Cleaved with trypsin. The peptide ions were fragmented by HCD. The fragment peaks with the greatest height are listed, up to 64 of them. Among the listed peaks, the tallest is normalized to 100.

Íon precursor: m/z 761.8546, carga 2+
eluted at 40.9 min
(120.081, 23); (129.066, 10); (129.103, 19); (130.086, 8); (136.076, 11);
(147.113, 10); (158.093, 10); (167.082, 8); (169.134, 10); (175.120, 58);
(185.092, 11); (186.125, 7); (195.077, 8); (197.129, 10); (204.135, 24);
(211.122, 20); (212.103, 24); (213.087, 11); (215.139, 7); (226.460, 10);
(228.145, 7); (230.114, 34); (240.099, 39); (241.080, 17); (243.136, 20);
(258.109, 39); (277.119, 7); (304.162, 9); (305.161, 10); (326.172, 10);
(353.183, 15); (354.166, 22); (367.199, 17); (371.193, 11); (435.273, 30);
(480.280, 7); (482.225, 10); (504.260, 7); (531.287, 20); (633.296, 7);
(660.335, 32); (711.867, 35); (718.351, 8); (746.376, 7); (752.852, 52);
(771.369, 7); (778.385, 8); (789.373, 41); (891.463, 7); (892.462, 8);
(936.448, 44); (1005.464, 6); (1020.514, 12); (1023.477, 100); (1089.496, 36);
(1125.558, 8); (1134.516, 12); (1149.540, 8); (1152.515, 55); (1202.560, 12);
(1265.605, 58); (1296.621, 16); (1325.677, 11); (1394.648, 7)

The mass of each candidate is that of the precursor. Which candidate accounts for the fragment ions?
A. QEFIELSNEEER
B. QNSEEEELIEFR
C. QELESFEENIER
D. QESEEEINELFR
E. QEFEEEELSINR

Candidate C, QELESFEENIER.

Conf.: 0.99
What each peak is: 175.120 = y1; 304.162 = y2; 531.287 = y4; 660.335 = y5; 789.373 = y6; 936.448 = y7; 1023.477 = y8; 1152.515 = y9; 1265.605 = y10; 1394.648 = y11; 258.109 = b2; 371.193 = b3; 158.093 = y1-NH3; 771.369 = y6-H2O; 1005.464 = y8-H2O; 1134.516 = y9-H2O; 240.099 = b2-H2O; 241.080 = b2-NH3; 353.183 = b3-H2O; 354.166 = b3-NH3; 482.225 = b4-H2O; 230.114 = a2; 752.852 = parent-H2O^2; 215.139 = int. EL-CO; 243.136 = int. EL; 277.119 = int. FE; 120.081 = imm. F
Probably mixed in: VPSLSDKWEIYGK (2+, m/z 761.40): 147.113 = y1; 197.129 = b2; 204.135 = y2; 367.199 = y3; 480.280 = y4; 1125.558 = y9; 1325.677 = y11